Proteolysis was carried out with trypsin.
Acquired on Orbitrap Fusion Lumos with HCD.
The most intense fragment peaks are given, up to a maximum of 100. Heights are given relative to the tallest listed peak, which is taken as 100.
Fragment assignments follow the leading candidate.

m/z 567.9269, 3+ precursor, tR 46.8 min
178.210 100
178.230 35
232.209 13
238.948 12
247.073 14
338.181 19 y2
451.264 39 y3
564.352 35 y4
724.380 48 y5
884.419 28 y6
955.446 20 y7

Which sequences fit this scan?
HGK[+114.0429]YM[+15.9949]AC[+57.0215]C[+57.0215]LLYR
Chance of being right: 99%

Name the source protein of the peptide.
Tubulin alpha-1A chain (TUBA1A, Q71U36), residues 309 to 320 (shared; other genes: 3).

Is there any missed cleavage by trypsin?
No missed sites.